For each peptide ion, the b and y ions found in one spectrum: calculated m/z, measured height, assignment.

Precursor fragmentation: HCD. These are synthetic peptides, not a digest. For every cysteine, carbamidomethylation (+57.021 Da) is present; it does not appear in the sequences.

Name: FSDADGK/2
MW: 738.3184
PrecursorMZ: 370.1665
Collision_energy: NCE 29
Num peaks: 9
147.113 15 y1
204.134 91 y2
235.108 10 b2
296.632 1 y6(2+)
319.161 34 y3
350.135 3 b3
390.198 43 y4
505.225 46 y5
592.257 100 y6

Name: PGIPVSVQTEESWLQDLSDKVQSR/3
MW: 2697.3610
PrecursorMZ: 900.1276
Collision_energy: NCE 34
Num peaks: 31
155.081 44 b2
175.119 60 y1
262.151 26 y2
268.166 32 b3
309.190 16 y5(2+)
365.218 13 b4
390.210 46 y3
410.220 14 y7(2+)
464.287 15 b5
466.762 20 y8(2+)
489.278 35 y4
524.275 12 y9(2+)
588.304 18 y10(2+)
617.373 68 y5
644.846 33 y11(2+)
732.400 32 y6
737.886 13 y12(2+)
778.446 29 b8
781.402 26 y13(2+)
819.432 100 y7
932.516 63 y8
960.969 17 y16(2+)
1008.536 17 b10
1024.998 20 y17(2+)
1047.543 83 y9
1074.532 16 y18(2+)
1118.048 33 y19(2+)
1137.579 22 b11
1175.601 91 y10
1224.611 32 b12
1288.686 53 y11

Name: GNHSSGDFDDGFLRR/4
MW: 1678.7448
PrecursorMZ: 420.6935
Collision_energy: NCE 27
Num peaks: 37
166.114 1 y2(2+)
172.072 1 b2
175.119 4 y1
198.585 1 b4(2+)
222.656 1 y3(2+)
242.101 1 b5(2+)
255.145 1 y6(3+)
270.612 1 b6(2+)
293.487 1 y7(3+)
296.190 1 y4(2+)
309.131 4 b3
324.701 50 y5(2+)
328.125 10 b7(2+)
331.220 1 y2
342.510 13 y8(3+)
380.853 1 y9(3+)
382.214 55 y6(2+)
396.163 4 b4
399.860 1 y10(3+)
401.659 3 b8(2+)
428.870 1 y11(3+)
439.728 100 y7(2+)
444.304 1 y3
459.173 1 b9(2+)
483.195 3 b5
503.567 1 y13(3+)
513.262 54 y8(2+)
516.686 1 b10(2+)
540.216 6 b6
541.582 1 y14(3+)
570.775 12 y9(2+)
599.286 8 y10(2+)
642.802 1 y11(2+)
648.394 1 y5
655.243 15 b7
686.318 1 y12(2+)
802.311 1 b8

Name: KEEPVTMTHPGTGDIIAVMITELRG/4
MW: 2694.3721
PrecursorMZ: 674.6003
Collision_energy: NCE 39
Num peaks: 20
232.140 5 y2
258.145 6 b2
345.224 34 y3
387.187 18 b3
474.267 22 y4
494.229 3 b14(3+)
575.315 71 y5
583.309 5 b5
688.399 60 y6
740.840 100 b14(2+)
784.392 5 b22(3+)
797.383 65 b15(2+)
819.439 49 y7
853.925 15 b16(2+)
889.443 22 b17(2+)
890.475 10 y17(2+)
918.508 18 y8
938.977 7 b18(2+)
989.545 15 y9
1053.503 12 b9

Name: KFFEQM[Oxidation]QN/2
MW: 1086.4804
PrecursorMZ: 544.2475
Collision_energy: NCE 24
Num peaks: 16
133.061 100 y1
261.119 42 y2
276.171 36 b2
340.674 5 b5(2+)
408.155 50 y3
414.191 38 b6(2+)
423.239 59 b3
478.221 17 b7(2+)
536.213 44 y4
552.282 62 b4
665.256 15 y5
680.340 51 b5
812.324 16 y6
827.376 62 b6
955.434 74 b7
959.393 2 y7

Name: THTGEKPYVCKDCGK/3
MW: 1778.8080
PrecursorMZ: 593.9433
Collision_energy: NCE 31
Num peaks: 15
147.113 8 y1
239.114 74 b2
340.162 9 b3
364.165 22 y3
526.226 8 b5
563.755 15 y9(2+)
587.271 9 b10(2+)
627.802 10 y10(2+)
654.321 10 b6
720.834 32 y12(2+)
767.317 17 y6
771.358 100 y13(2+)
817.359 6 b14(2+)
866.386 9 y7
1126.502 19 y9

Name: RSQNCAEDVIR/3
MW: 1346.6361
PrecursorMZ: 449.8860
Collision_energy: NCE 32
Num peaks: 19
175.119 32 y1
186.603 4 b3(2+)
194.139 1 y3(2+)
243.625 30 b4(2+)
244.140 17 b2
288.203 19 y2
323.640 17 b5(2+)
372.199 39 b3
387.271 44 y3
431.708 1 y7(2+)
486.242 53 b4
502.298 69 y4
631.341 100 y5
646.273 25 b5
702.378 40 y6
717.310 11 b6
846.352 2 b7
862.409 5 y7
961.379 4 b8

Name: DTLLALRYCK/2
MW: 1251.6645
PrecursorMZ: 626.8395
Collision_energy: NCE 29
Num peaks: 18
147.113 22 y1
217.082 32 b2
307.143 12 y2
330.166 43 b3
405.718 4 y6(2+)
443.250 18 b4
462.260 28 y7(2+)
470.207 9 y3
514.287 12 b5
518.802 50 y8(2+)
569.326 30 y9(2+)
739.392 42 y5
783.472 9 b7
810.429 100 y6
923.513 62 y7
946.536 7 b8
1036.597 15 y8
1106.566 10 b9

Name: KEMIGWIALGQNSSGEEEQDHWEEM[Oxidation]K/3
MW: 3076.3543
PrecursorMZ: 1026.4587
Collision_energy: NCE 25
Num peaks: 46
147.113 15 y1
258.145 24 b2
294.148 46 y2
389.185 26 b3
423.191 27 y3
438.189 20 y6(2+)
502.269 60 b4
552.233 32 y4
559.291 21 b5
559.732 12 y8(2+)
624.253 9 y9(2+)
688.775 22 y10(2+)
714.869 10 b13(2+)
738.313 30 y5
745.370 51 b6
781.807 19 y12(2+)
825.323 15 y13(2+)
858.454 80 b7
868.839 11 y14(2+)
875.372 23 y6
925.860 26 y15(2+)
929.491 64 b8
989.890 9 y16(2+)
990.399 26 y7
1018.400 100 y17(2+)
1042.575 65 b9
1074.942 54 y18(2+)
1099.597 11 b10
1110.461 91 y19(2+)
1118.457 10 y8
1167.003 64 y20(2+)
1170.532 15 b21(2+)
1227.655 13 b11
1247.500 13 y9
1260.043 19 y21(2+)
1263.571 11 b22(2+)
1288.553 76 y22(2+)
1328.093 11 b23(2+)
1341.698 8 b12
1345.095 17 y23(2+)
1376.542 13 y10
1392.614 16 b24(2+)
1410.616 19 y24(2+)
1466.132 10 b25(2+)
1475.137 21 y25(2+)
1562.606 12 y12

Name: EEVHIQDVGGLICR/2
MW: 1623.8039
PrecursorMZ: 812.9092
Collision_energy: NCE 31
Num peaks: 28
175.119 8 y1
259.092 12 b2
335.150 7 y2
358.161 2 b3
448.234 5 y3
495.220 55 b4
561.318 2 y4
565.803 1 y10(2+)
608.304 21 b5
618.339 6 y5
634.332 57 y11(2+)
675.361 33 y6
683.867 17 y12(2+)
736.362 6 b6
748.388 3 y13(2+)
774.429 44 y7
851.389 10 b7
889.456 34 y8
950.458 4 b8
1007.479 1 b9
1017.515 100 y9
1064.501 2 b10
1130.599 65 y10
1177.585 3 b11
1267.658 14 y11
1290.669 1 b12
1366.726 1 y12
1450.699 1 b13

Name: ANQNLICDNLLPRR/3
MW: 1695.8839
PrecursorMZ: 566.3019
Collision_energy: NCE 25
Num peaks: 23
175.119 1 y1
186.087 17 b2
214.640 1 y3(2+)
271.182 1 y4(2+)
314.146 7 b3
327.724 1 y5(2+)
384.746 9 y6(2+)
428.189 4 b4
428.273 2 y3
442.259 5 y7(2+)
522.274 63 y8(2+)
541.273 6 b5
541.357 1 y4
578.816 100 y9(2+)
635.358 50 y10(2+)
654.357 1 b6
692.380 82 y11(2+)
756.409 58 y12(2+)
761.893 3 b13(2+)
768.484 1 y6
813.431 4 y13(2+)
929.415 1 b8
1043.542 1 y8

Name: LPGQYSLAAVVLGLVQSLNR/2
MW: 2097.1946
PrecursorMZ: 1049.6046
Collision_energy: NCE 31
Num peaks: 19
175.119 24 y1
211.144 44 b2
396.224 35 b4
559.287 20 b5
617.337 17 y5
646.320 26 b6
829.489 24 y7
830.441 25 b8
886.510 100 y8
901.478 27 b9
993.063 25 y19(2+)
999.595 73 y9
1098.663 74 y10
1197.731 71 y11
1268.769 78 y12
1269.720 76 b13
1339.806 72 y13
1539.922 44 y15
1702.985 28 y16

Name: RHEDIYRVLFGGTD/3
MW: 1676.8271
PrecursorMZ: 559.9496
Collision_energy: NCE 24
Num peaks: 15
134.045 32 y1
235.092 18 y2
269.622 3 b4(2+)
292.114 2 y3
326.164 1 b5(2+)
349.135 1 y4
485.746 5 b7(2+)
496.204 4 y5
535.281 8 b8(2+)
538.237 7 b4
591.823 35 b9(2+)
665.357 44 b10(2+)
693.867 40 b11(2+)
722.378 100 b12(2+)
772.902 66 b13(2+)